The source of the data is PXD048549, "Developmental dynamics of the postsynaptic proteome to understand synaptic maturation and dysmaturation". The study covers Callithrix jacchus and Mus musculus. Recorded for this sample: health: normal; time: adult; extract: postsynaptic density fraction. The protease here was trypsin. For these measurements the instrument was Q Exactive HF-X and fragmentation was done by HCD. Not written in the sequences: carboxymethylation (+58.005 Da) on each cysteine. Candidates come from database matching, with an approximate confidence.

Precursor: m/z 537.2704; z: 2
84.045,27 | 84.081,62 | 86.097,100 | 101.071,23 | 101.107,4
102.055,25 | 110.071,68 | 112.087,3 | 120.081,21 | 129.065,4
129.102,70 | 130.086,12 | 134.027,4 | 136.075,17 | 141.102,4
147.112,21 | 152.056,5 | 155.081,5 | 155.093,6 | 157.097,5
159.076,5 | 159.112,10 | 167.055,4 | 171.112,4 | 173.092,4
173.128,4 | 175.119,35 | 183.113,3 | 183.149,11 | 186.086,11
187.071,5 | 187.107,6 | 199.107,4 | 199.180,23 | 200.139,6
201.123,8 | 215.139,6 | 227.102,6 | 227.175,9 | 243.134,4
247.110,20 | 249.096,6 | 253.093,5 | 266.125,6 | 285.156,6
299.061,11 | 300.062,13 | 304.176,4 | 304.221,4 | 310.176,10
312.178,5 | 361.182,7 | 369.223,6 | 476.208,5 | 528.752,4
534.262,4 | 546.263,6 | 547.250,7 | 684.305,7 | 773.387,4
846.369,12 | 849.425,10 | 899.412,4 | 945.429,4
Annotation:
- 147.112: y1+ +K
- 310.176: y2+ +Y
- 846.369: y6+
- 945.429: y7+ +V
- 129.102: y1-H2O+
- 130.086: y1-NH3+
- 101.107: a1+
- 528.752: parent-NH3++
- 84.045: imm(E-H2O)
- 84.081: imm(K-NH3)
- 102.055: imm(E)
- 120.081: imm(F)
- 136.075: imm(Y)
Candidates: {"KVFCEVYK": 0.90}
Modifications: only the fixed ones | Elemental formula: C50H76N10O14S | Monoisotopic mass: 1072.5263 Da | Cleavages seen: 4 of 7 | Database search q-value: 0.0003